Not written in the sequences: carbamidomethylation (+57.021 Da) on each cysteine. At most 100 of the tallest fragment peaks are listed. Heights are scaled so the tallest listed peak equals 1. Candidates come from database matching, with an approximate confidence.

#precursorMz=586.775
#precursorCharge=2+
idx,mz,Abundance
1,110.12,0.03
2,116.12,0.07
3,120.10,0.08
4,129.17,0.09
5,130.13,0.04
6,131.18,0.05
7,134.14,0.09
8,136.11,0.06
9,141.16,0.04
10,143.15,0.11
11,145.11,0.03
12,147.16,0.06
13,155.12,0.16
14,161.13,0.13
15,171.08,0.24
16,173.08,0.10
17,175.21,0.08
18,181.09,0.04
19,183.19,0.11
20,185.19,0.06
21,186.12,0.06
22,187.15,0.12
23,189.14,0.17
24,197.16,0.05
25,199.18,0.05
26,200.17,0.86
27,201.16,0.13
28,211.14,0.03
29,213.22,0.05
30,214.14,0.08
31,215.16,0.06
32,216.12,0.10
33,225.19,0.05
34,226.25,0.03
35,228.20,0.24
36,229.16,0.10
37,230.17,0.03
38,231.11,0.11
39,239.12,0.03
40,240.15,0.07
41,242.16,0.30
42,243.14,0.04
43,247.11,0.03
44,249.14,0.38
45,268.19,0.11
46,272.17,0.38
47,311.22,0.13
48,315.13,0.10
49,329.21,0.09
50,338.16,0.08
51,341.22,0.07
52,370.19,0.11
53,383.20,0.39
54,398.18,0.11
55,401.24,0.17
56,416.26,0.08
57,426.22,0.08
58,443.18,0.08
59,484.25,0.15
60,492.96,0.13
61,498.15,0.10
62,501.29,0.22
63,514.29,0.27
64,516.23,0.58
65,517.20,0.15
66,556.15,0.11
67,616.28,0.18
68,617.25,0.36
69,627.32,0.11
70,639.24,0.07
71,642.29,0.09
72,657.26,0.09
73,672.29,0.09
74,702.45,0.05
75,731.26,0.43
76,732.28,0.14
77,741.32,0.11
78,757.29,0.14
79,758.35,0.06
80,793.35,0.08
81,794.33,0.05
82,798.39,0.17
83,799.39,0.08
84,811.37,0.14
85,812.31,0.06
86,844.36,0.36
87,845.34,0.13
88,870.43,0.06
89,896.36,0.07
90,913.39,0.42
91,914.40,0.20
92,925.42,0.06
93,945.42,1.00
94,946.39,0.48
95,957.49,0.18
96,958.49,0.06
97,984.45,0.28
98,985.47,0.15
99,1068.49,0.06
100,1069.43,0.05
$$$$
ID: IQQGETPGLDD
Confidence: 0.99
Modified residues: none
Monoisotopic mass: 1171.5357 Da
Explained intensity: 21%
Bonds covered: 7 of 10
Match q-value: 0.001
From protein: Zinc finger protein 143 (ZNF143, P52747)
Location: 628-638
Precursor neutral mass: 1171.535 Da
Residues the ladder does not order: I1-Q2, G4-E5, P7-G8
Fragment assignments: y1-H2O (116.12) | y1 (134.14) | a2 (214.14) | b2-NH3 (225.19) | y2-H2O (231.11) | b2 (242.16) | y2 (249.14) | b3 (370.19) | y4-H2O (401.24) | y5 (516.23) | y5 isotope (517.20) | b5 (556.15) | y6 (617.25) | b6-H2O (639.24) | b6 (657.26) | b8-H2O (793.35) | b8 (811.37) | b8 isotope (812.31)

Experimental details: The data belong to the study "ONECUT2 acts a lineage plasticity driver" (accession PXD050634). Derived from Homo sapiens. Sample conditions: treatment: Myc-Trap pull-down (bait ONECUT2-myc); extract: Myc-Trap immunoprecipitate, in-gel tryptic digest. Digestion enzyme: trypsin. The mass spectrometer used for acquisition was Orbitrap Fusion Lumos. MS2 resolution: low (0.5 m/z tolerance).